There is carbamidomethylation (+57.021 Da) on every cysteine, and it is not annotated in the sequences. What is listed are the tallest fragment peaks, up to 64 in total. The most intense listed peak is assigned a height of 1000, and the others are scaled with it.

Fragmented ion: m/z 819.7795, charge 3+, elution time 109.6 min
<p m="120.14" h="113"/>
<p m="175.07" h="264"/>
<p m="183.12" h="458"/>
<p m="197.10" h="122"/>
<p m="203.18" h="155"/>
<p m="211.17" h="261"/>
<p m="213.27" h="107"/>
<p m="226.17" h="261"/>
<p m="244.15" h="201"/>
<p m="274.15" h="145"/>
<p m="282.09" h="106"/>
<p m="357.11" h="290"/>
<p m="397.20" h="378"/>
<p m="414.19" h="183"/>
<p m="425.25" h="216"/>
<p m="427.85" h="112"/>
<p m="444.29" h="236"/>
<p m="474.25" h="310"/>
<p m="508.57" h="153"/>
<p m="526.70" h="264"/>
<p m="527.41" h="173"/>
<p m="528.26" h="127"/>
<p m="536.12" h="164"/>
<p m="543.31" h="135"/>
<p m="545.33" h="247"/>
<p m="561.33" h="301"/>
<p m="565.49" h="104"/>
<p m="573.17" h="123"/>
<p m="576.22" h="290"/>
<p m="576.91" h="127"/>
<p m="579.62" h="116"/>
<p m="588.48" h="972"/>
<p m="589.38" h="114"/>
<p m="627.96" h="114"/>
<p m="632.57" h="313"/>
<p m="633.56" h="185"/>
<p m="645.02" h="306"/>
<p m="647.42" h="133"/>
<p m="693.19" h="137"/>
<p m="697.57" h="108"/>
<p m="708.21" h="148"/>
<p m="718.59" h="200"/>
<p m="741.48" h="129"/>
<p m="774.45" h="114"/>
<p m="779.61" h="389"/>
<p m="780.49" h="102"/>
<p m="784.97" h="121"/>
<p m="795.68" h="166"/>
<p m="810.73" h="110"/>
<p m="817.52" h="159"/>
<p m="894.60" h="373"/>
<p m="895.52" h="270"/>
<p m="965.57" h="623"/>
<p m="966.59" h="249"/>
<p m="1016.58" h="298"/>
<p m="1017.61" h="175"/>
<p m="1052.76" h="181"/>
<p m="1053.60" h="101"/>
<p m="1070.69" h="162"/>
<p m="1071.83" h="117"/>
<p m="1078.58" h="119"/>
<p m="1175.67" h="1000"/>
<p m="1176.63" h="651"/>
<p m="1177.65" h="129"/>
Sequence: MAAGLTPVIDTVLPLADFASGLER
Probability correct: 0.90
Lower-ranked matches: n/a
Modifications: none
Calculated mass: 2456.2985 Da
Share of listed intensity explained: 53%
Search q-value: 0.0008
Marked peaks:
<p m="120.14" h="113"/> [immonium F]
<p m="175.07" h="264"/> [y1 or a2]
<p m="183.12" h="458"/> [?]
<p m="197.10" h="122"/> [?]
<p m="203.18" h="155"/> [b2]
<p m="211.17" h="261"/> [?]
<p m="213.27" h="107"/> [?]
<p m="226.17" h="261"/> [?]
<p m="244.15" h="201"/> [?]
<p m="274.15" h="145"/> [b3]
<p m="282.09" h="106"/> [?]
<p m="357.11" h="290"/> [?]
<p m="397.20" h="378"/> [?]
<p m="414.19" h="183"/> [?]
<p m="425.25" h="216"/> [?]
<p m="427.85" h="112"/> [?]
<p m="444.29" h="236"/> [b5]
<p m="474.25" h="310"/> [y4]
<p m="508.57" h="153"/> [?]
<p m="526.70" h="264"/> [?]
<p m="527.41" h="173"/> [b6-H2O]
<p m="528.26" h="127"/> [?]
<p m="536.12" h="164"/> [?]
<p m="543.31" h="135"/> [y5-H2O]
<p m="545.33" h="247"/> [b6]
<p m="561.33" h="301"/> [y5]
<p m="565.49" h="104"/> [?]
<p m="573.17" h="123"/> [?]
<p m="576.22" h="290"/> [?]
<p m="576.91" h="127"/> [?]
<p m="579.62" h="116"/> [?]
<p m="588.48" h="972"/> [y11^2]
<p m="589.38" h="114"/> [?]
<p m="627.96" h="114"/> [?]
<p m="632.57" h="313"/> [y6]
<p m="633.56" h="185"/> [?]
<p m="645.02" h="306"/> [y12^2]
<p m="647.42" h="133"/> [?]
<p m="693.19" h="137"/> [?]
<p m="697.57" h="108"/> [?]
<p m="708.21" h="148"/> [?]
<p m="718.59" h="200"/> [?]
<p m="741.48" h="129"/> [b8]
<p m="774.45" h="114"/> [?]
<p m="779.61" h="389"/> [y7]
<p m="780.49" h="102"/> [y7+i]
<p m="784.97" h="121"/> [?]
<p m="795.68" h="166"/> [?]
<p m="810.73" h="110"/> [?]
<p m="817.52" h="159"/> [?]
<p m="894.60" h="373"/> [y8]
<p m="895.52" h="270"/> [y8+i]
<p m="965.57" h="623"/> [y9]
<p m="966.59" h="249"/> [y9+i]
<p m="1016.58" h="298"/> [?]
<p m="1017.61" h="175"/> [?]
<p m="1052.76" h="181"/> [?]
<p m="1053.60" h="101"/> [?]
<p m="1070.69" h="162"/> [b11]
<p m="1071.83" h="117"/> [b11+i]
<p m="1078.58" h="119"/> [y10]
<p m="1175.67" h="1000"/> [y11]
<p m="1176.63" h="651"/> [y11+i]
<p m="1177.65" h="129"/> [?]

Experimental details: Source species: Methylorubrum extorquens PA1. The sample: strain: PA1; material: bacterial cells. The enzyme used for digestion was trypsin. Instrument = Orbitrap Fusion; fragmentation = HCD. The fragment scans are low resolution (about ±0.5 m/z).